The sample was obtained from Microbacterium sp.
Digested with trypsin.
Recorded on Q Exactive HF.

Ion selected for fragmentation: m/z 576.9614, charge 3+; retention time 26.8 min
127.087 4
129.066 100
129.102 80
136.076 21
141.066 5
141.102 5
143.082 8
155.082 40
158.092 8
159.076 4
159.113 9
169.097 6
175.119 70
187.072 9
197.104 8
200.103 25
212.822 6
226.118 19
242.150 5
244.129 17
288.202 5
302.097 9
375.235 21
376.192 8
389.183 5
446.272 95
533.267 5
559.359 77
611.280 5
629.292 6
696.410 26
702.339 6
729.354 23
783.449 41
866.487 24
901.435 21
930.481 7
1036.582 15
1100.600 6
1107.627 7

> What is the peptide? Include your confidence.
GAADDKAGIM(ox)SHIASIR
Match probability: 99%
Close rivals: none

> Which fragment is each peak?
129.07 is b(2); 446.27 is y(4); 559.36 is y(5); 175.12 is y(1); 783.45 is y(7); 696.41 is y(6); 200.10 is b(3); 866.49 is y(8)-CH4SO; 375.24 is y(3); 244.13 is int. DK; 302.10 is int. ADD; 187.07 is int. AD; 143.08 is int. AA; 158.09 is y(1)-NH3; 930.48 is y(8); 1107.63 is y(11)-CH4SO; 1100.60 is y(10); 629.29 is b(7); 611.28 is b(7)-H2O; 242.15 is int. AGI; 288.20 is y(2); 141.07 is int. AS-H2O; 389.18 is int. AGIM(ox); 159.08 is int. AS

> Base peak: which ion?
m/z 129.066 is identified as b(2), representing the first 2 residues (GA), charge 1+.